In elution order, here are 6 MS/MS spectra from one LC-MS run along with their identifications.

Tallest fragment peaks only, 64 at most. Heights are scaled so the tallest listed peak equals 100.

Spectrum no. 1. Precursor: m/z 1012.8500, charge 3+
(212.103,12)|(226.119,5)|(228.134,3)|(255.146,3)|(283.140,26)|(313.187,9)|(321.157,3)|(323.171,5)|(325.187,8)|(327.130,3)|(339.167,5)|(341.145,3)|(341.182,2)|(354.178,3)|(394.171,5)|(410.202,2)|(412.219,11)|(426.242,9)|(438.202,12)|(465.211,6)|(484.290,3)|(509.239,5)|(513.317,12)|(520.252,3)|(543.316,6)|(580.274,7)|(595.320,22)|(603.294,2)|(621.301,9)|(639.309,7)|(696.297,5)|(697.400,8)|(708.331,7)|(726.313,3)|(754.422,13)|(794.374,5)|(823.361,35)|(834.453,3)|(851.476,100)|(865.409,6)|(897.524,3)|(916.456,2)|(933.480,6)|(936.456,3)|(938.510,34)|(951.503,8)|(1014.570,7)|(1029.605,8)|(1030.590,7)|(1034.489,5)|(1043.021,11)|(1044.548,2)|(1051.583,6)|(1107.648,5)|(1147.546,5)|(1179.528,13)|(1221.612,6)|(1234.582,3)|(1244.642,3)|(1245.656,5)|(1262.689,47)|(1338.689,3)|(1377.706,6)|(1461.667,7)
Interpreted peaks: y5 = 513.32 | y7 = 697.40 | y8 = 754.42 | y9 = 851.48 | y9^2 = 426.24 | y10 = 938.51 | y11 = 1051.58 | y13 = 1262.69 | y14 = 1377.71 | y21^2 = 1043.02 | b3 = 313.19 | b6 = 595.32 | b10 = 951.50 | y9-NH3 = 834.45 | y13-NH3 = 1245.66 | b10-H2O = 933.48 | int. PN = 212.10 | int. QP = 226.12 | int. NL = 228.13 | int. QPG = 283.14 | int. PPQ = 323.17 | int. PNL = 325.19 | int. DPN = 327.13 | int. SPGP = 339.17 | int. PQD = 341.15 | int. PNLS = 412.22 | int. PPQD = 438.20 | int. PPQDA = 509.24 | int. PPQDAA = 580.27
Candidates:
- ALQPGQPGTTPPQDAAQDPNLSPGPSPAVAR picked at isotope +1 - 90%
PTMs: none; Theoretical neutral mass: 3034.5108 Da; Protein match: 11-beta-hydroxysteroid dehydrogenase type 2 (HSD11B2, P80365); Protein's organism: Homo sapiens

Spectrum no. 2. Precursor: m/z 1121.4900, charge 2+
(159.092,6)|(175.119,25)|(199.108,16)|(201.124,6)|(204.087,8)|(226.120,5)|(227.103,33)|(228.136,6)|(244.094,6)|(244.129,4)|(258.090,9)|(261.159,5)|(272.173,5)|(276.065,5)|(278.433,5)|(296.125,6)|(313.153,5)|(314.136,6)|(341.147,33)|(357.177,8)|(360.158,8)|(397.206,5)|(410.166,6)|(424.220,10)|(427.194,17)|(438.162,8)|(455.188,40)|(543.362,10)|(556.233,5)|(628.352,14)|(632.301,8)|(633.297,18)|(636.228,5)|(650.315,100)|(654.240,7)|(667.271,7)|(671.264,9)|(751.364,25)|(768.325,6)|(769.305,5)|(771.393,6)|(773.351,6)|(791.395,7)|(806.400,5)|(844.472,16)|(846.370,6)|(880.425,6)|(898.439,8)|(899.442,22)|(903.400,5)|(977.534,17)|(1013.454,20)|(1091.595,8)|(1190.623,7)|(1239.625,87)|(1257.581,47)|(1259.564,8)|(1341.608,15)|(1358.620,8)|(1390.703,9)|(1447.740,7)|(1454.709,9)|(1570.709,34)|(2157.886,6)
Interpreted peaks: y3 = 424.22 | y5 = 650.32 | y6 = 751.36 | y7 = 898.44 | y8 = 1013.45 | y10 = 1257.58 | y11 = 1358.62 | y13 = 1570.71 | b3 = 314.14 | b6 = 671.26 | b7 = 768.33 | y5-H2O = 632.30 | y7-H2O = 880.43 | y11-NH3 = 1341.61 | b3-H2O = 296.13 | b6-NH3 = 654.24 | int. PEN = 341.15 | int. PFD = 360.16 | int. PENN = 455.19 | int. PENNPD = 667.27 | y7+i = 899.44
Candidates:
- DTPENNPDTPFDFTPENYK picked at isotope +1 - 90%
PTMs: none; Theoretical neutral mass: 2239.9546 Da; Protein match: NADH dehydrogenase [ubiquinone] flavoprotein 2, mitochondrial (NDUFV2, P19404); Protein's organism: Homo sapiens

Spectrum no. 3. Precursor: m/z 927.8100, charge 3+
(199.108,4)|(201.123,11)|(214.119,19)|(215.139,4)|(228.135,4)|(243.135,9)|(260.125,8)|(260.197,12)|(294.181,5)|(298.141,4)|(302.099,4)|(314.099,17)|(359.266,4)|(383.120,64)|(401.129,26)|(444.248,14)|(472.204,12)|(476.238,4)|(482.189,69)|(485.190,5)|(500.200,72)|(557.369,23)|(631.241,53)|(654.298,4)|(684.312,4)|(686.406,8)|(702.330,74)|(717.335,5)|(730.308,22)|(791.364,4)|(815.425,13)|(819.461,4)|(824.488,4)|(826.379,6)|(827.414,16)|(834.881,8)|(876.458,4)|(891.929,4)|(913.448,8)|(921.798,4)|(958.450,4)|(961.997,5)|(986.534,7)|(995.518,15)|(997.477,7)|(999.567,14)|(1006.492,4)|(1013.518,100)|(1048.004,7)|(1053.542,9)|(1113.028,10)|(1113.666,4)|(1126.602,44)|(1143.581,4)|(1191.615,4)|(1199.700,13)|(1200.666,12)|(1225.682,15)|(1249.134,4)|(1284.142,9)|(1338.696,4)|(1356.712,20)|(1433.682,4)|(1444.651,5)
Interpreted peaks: y2 = 260.20 | y3 = 359.27 | y5 = 557.37 | y6 = 686.41 | y9 = 999.57 | y11 = 1199.70 | y16^2 = 876.46 | y18^2 = 995.52 | y23^2 = 1284.14 | b2 = 214.12 | b7 = 791.36 | b13 = 1444.65 | b15^2 = 834.88 | b19^2 = 1048.00 | y18-H2O^2 = 986.53 | prec-NH3^3 = 921.80
Candidates:
- NVADDYIHTAAC(cam)LHSLALEEPTVIK picked at isotope +1 - 90%
PTMs: carbamidomethylation on C12; Theoretical neutral mass: 2779.3851 Da; Protein match: Sorting nexin-5 (SNX5, Q9Y5X3); Protein's organism: Homo sapiens

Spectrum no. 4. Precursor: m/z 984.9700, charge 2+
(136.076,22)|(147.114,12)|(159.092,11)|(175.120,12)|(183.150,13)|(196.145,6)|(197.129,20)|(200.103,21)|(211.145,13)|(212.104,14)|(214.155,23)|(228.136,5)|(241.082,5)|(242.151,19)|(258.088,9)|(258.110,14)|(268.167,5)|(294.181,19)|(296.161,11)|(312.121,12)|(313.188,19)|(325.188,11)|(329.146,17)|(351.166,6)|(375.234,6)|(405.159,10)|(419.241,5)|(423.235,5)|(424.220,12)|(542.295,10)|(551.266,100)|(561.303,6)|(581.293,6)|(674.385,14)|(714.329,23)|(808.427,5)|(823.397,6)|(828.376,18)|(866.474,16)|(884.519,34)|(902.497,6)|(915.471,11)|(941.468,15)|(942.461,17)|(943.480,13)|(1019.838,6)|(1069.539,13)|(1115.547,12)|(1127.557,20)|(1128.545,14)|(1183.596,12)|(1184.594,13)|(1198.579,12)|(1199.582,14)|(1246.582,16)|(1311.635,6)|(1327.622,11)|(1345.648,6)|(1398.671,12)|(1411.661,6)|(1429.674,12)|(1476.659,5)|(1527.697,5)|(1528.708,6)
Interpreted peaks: y1 = 147.11 | y2 = 294.18 | y4 = 551.27 | y5 = 714.33 | y6 = 828.38 | y7 = 941.47 | y8 = 1127.56 | y9 = 1198.58 | y10 = 1327.62 | y11 = 1398.67 | y12 = 1527.70 | b2 = 242.15 | b3 = 313.19 | b3-NH3 = 296.16 | b4-H2O = 423.24 | b4-NH3 = 424.22 | b8-H2O = 823.40 | a2 = 214.16 | int. AQ = 200.10 | int. LN = 228.14 | int. QE = 258.11 | int. AQE = 329.15 | int. PC(cam)F = 405.16 | immonium Y = 136.08 | immonium W = 159.09 | y9+i = 1199.58 | y12+i = 1528.71
Candidates:
- QLAQEAEAWLNYPC(cam)FK picked at isotope +1 - 90%
PTMs: carbamidomethylation on C14; Theoretical neutral mass: 1966.9247 Da; Protein match: 2'-5'-oligoadenylate synthase 1 (OAS1, P00973); Protein's organism: Homo sapiens

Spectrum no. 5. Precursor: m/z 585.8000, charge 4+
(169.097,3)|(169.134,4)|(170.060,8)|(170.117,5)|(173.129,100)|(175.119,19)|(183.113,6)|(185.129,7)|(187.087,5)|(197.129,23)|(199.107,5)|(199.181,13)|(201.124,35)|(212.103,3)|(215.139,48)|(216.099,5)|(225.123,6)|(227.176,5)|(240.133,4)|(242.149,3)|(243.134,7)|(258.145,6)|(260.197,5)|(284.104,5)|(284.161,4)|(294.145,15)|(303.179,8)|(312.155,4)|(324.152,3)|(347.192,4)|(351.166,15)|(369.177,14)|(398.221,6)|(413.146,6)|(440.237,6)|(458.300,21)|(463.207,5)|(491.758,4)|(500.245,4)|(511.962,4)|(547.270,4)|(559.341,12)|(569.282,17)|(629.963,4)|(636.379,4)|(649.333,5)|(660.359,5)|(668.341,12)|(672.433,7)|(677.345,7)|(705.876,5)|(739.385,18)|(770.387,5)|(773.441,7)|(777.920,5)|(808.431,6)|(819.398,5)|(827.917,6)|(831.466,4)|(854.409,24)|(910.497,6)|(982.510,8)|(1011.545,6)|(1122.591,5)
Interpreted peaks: y1 = 175.12 | y2 = 303.18 | y3 = 440.24 | y4 = 569.28 | y5 = 668.34 | y6 = 739.39 | y7 = 854.41 | y8 = 982.51 | y8^2 = 491.76 | y11^2 = 649.33 | y12^2 = 705.88 | y13^2 = 770.39 | b2 = 243.13 | b2-H2O = 225.12 | b3-H2O = 312.16 | b4-H2O = 369.18 | a2 = 215.14 | int. ISG-H2O = 240.13 | int. ISG = 258.15
Candidates:
- EISGLWNELDSLKDAVEHQR picked at isotope +1 - 85%
- none of these - 15%
PTMs: none; Theoretical neutral mass: 2338.1553 Da; Protein match: Kinectin (KTN1, Q86UP2); Protein's organism: Homo sapiens

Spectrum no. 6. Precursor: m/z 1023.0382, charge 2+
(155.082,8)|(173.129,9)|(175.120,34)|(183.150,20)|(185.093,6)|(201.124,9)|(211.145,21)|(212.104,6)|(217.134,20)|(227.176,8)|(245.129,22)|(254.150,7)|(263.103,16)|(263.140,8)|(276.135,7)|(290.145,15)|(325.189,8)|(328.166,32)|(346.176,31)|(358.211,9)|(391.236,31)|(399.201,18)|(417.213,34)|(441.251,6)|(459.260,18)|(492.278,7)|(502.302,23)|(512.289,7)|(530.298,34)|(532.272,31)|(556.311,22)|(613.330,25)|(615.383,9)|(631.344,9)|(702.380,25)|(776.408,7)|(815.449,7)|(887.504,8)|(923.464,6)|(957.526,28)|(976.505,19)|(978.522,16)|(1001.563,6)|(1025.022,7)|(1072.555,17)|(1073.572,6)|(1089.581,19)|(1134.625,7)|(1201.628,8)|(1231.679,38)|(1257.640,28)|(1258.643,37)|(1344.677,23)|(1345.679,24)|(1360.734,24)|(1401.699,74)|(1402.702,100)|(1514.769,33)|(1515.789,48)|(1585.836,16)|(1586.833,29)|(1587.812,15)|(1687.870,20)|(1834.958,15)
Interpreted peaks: y1 = 175.12 | y2 = 290.15 | y4 = 532.27 | y5 = 631.34 | y6 = 702.38 | y7 = 815.45 | y9 = 957.53 | y10 = 1072.56 | y12 = 1257.64 | y13 = 1344.68 | y14 = 1401.70 | y15 = 1514.77 | y16 = 1585.84 | b2 = 211.15 | b3 = 358.21 | b4 = 459.26 | b5 = 530.30 | y5-H2O = 613.33 | b4-H2O = 441.25 | b5-H2O = 512.29 | a2 = 183.15 | a5 = 502.30 | int. PFT-H2O = 328.17 | int. PFT = 346.18 | int. PFTA = 417.21 | y12+i = 1258.64 | y13+i = 1345.68 | y14+i = 1402.70 | y16+i = 1586.83
Candidates:
- LPFTALGSGQDAALAVLEDR picked at isotope +1 - 90%
PTMs: none; Theoretical neutral mass: 2043.0637 Da; Protein match: Proteasome subunit beta type-10 (PSMB10, P40306); Protein's organism: Homo sapiens

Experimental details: This one is from Homo sapiens. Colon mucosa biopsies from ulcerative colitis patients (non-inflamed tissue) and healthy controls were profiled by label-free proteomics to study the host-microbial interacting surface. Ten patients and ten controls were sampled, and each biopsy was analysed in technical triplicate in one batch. Proteins were cut into peptides with trypsin. Note that fragmentation was by HCD.